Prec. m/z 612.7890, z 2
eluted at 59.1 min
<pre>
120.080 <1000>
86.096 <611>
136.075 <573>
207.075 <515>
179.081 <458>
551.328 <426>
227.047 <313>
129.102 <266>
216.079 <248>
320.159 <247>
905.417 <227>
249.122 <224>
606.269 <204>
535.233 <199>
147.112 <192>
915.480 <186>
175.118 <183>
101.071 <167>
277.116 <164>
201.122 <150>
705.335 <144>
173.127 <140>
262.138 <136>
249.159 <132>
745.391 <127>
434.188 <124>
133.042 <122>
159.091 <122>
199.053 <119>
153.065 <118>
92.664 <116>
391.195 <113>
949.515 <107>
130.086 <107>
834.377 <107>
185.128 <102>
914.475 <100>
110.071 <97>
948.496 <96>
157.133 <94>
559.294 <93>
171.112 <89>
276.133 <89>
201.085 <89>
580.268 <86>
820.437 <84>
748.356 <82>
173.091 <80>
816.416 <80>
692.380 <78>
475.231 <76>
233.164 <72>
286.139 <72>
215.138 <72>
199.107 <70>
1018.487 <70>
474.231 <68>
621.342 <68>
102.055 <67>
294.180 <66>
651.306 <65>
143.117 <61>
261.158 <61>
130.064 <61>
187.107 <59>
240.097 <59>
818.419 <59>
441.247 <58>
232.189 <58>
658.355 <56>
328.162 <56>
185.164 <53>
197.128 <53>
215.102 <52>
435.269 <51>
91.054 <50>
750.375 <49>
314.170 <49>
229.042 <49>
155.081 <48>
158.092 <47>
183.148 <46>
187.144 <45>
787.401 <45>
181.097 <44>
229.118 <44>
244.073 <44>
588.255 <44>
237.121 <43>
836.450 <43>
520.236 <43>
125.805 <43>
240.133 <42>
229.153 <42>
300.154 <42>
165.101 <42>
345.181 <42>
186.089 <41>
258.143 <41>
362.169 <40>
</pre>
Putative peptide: (+43.01)-YLAEVATGDDK (confidence 0.90)
Modified residues: carbamylation on the N-terminus
Calculated monoisotopic mass: 1223.5670 Da
Intensity explained: 36%
Taxon: Homo sapiens
Measured neutral mass: 1223.563 Da
Stretches of unproven order: G8-D9
Labelled peaks: [(86.096, "L/I immonium"), (102.055, "E immonium"), (129.102, "y1-H2O+"), (130.086, "y1-NH3+"), (136.075, "Y immonium"), (147.112, "y1+"), (179.081, "a1+"), (207.075, "b1+"), (262.138, "y2+"), (300.154, "AEV internal"), (314.170, "LAE internal"), (320.159, "b2+"), (391.195, "b3+"), (434.188, "y4+"), (520.236, "b4+"), (535.233, "y5+"), (588.255, "y6-H2O+"), (606.269, "y6+"), (705.335, "y7+"), (834.377, "y8+"), (905.417, "y9+")]

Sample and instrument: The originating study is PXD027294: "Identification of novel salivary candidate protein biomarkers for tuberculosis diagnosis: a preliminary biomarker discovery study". Source organism: Homo sapiens. Salivary proteins methanol/chloroform precipitated, FASP trypsin digestion, C18 desalting; nanoLC C18 (60 min 6-40% acetonitrile gradient) on Q Exactive Orbitrap, top-10 data-dependent acquisition, positive mode. Experimental condition: material: saliva. Proteolytic enzyme: trypsin. The measurements used Q Exactive as the mass spectrometer and HCD for fragmentation.